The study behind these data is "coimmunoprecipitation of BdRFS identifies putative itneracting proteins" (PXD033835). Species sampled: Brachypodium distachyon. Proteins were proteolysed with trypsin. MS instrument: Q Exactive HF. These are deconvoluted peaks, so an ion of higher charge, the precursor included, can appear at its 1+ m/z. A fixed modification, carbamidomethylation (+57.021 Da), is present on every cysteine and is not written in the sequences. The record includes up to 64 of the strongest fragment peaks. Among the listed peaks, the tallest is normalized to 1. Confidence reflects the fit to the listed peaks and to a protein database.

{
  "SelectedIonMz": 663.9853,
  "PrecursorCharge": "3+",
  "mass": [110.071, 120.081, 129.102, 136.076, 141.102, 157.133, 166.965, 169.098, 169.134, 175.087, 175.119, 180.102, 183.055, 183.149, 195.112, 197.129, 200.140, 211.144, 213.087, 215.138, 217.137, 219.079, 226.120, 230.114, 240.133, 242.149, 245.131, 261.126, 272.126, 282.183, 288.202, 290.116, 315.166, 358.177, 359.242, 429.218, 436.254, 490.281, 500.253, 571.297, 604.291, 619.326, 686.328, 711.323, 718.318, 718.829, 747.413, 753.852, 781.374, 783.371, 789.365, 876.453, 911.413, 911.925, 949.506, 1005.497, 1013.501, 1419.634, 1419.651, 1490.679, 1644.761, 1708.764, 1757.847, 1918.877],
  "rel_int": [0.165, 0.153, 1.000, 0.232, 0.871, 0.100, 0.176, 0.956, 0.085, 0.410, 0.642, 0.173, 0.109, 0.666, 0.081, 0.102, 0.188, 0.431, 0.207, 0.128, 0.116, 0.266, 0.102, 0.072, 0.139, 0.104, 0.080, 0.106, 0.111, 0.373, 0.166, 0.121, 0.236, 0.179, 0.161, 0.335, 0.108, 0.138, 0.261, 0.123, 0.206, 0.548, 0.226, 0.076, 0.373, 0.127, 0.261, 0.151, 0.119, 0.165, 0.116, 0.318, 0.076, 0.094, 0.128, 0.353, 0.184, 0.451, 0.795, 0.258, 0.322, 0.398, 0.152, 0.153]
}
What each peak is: {"175.119": "y(1) +R", "288.202": "y(2) +L", "359.242": "y(3) +A", "490.281": "y(4) +M", "619.326": "y(5) +E", "747.413": "y(6) +K", "876.453": "y(7) +E", "1005.497": "y(8) +E", "604.291": "y(9)++ +W(ox)", "1419.651": "y(11) +PD", "1490.679": "y(12) +A", "781.374": "y(13)++ +A", "1708.764": "y(14) +M(ox)", "911.413": "y(15)++ +L", "1918.877": "y(16) +P", "169.098": "b(2) +AP", "282.183": "b(3) +L", "429.218": "b(4) +M(ox)", "500.253": "b(5) +A", "571.297": "b(6) +A", "783.371": "b(8) +PD", "686.328": "b(12)++", "1644.761": "y(14)-CH4SO", "1757.847": "y(15)-CH4SO", "436.254": "b(5)-CH4SO", "141.102": "a(2)", "183.149": "PL-CO internal", "211.144": "PL internal", "213.087": "PD internal", "219.079": "M(ox)A internal", "240.133": "AAP internal", "261.126": "LM(ox) internal", "290.116": "M(ox)AA internal", "358.177": "PLM(ox) internal"}
Candidates: {"APLM(ox)AAPDW(ox)EEKEMALR": "secure, 99%"}
Molecular formula: C86H136N22O28S2; Share of listed intensity explained: 65%; Organism: Brachypodium distachyon